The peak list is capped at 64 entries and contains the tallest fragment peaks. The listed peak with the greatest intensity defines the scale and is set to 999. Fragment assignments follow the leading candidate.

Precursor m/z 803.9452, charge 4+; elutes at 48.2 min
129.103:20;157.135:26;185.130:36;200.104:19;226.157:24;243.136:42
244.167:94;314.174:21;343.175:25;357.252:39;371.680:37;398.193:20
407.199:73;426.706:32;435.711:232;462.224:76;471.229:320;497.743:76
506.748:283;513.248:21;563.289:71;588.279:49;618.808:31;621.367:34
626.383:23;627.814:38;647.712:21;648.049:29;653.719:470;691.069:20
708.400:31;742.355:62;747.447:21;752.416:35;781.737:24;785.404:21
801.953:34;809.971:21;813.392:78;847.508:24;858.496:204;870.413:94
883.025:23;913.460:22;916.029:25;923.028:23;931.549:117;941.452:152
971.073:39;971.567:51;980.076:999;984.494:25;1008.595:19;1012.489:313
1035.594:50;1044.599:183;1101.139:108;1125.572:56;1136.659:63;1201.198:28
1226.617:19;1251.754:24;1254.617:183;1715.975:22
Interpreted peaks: 244.167 = y2, 357.252 = y3, 1251.754 = y11, 626.383 = y11++, 747.447 = y13++, 847.508 = y15++, 883.025 = y16++, 931.549 = y17++, 621.367 = y17+++, 980.076 = y18++, 653.719 = y18+++, 1044.599 = y19++, 1101.139 = y20++, 1136.659 = y21++, 343.175 = b3, 588.279 = b6, 742.355 = b8, 371.680 = b8++, 813.392 = b9, 407.199 = b9++, 870.413 = b10, 435.711 = b10++, 941.452 = b11, 471.229 = b11++, 1012.489 = b12, 506.748 = b12++, 1125.572 = b13, 563.289 = b13++, 1254.617 = b14, 627.814 = b14++, 129.103 = y1-H2O, 226.157 = y2-H2O, 923.028 = y17-NH3++, 971.073 = y18-H2O++, 971.567 = y18-NH3++, 1035.594 = y19-H2O++, 513.248 = b5-H2O, 398.193 = b9-H2O++, 426.706 = b10-H2O++, 462.224 = b11-H2O++, 497.743 = b12-H2O++, 618.808 = b14-H2O++, 913.460 = a11, 984.494 = a12, 1226.617 = a14, 157.135 = internal AL-CO, 185.130 = internal AL, 200.104 = internal AGA, 243.136 = internal LE, 314.174 = internal ALE
First choice: RADTSGPGAGAALEPPASLLEPSRETPKVLPK, probability 99%
Chemical formula: C140H234N40O46
Mass error: +9.8 ppm
Intensity explained: 90%
Bonds covered: 16 of 31
Protein: Protein phosphatase Slingshot homolog 1 (SSH1, Q8WYL5)
Residues: 722-753
Observed mass: 3211.752 Da
Residues the ladder does not order: R1-D3, T4-G6, P7-G8, S18-L19, L20-E21, P22-V29, P31-K32

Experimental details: The biological material was derived from Homo sapiens. Protein cleavage by trypsin. Fragmented using HCD.